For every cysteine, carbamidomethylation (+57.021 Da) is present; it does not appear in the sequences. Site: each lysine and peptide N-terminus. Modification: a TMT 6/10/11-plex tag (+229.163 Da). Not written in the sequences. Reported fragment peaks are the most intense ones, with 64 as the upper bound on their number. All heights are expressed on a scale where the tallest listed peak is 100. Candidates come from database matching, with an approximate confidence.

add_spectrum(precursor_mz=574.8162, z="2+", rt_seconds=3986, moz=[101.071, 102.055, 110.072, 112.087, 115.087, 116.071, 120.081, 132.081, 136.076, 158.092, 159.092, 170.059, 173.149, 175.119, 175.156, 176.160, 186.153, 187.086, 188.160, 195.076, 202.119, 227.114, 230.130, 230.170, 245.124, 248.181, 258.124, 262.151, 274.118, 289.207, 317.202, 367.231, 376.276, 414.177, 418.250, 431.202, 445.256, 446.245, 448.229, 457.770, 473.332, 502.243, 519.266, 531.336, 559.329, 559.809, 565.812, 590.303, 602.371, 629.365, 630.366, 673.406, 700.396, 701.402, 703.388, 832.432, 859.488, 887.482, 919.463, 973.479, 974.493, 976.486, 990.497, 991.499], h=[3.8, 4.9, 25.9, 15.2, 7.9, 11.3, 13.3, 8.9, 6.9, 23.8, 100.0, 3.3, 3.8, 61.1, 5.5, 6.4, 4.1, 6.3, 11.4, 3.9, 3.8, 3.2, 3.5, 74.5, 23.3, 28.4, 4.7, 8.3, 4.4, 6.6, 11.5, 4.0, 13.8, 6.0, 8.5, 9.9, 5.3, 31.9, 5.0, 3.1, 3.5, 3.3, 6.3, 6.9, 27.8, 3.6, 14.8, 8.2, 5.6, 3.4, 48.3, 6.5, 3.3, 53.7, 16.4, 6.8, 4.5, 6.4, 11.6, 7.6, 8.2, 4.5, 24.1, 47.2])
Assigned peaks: 102.055 = imm E | 112.087 = imm R-NH3 | 158.092 = y1-NH3 | 159.092 = imm W | 175.119 = y1 | 230.130 = internal AW-CO | 230.170 = whole tag | 245.124 = y2-NH3 | 258.124 = internal AW | 262.151 = y2 | 274.118 = internal WS | 289.207 = a1 | 317.202 = b1 | 418.250 = a2 | 431.202 = y3-NH3 | 446.245 = b2 | 448.229 = y3 | 502.243 = y4-NH3 | 519.266 = y4 | 531.336 = a3 | 559.329 = b3 | 565.812 = prec-H2O++ | 590.303 = y5 | 602.371 = a4 | 630.366 = b4 | 673.406 = a5 | 701.402 = b5 | 703.388 = y6 | 832.432 = y7 | 859.488 = a6 | 887.482 = b6
ID: SELAAWSR (0.99)
Molecular formula: C48[13C]4H82N13[15N]O15
Bonds covered: 7 of 7
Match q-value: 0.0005
Protein's organism: Bos taurus
Stretches of unproven order: none

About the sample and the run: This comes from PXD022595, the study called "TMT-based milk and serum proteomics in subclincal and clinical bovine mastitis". Sampled organism(s): Bos taurus. The sample: material: serum. Digestion protease: trypsin. Instrument used: Q Exactive.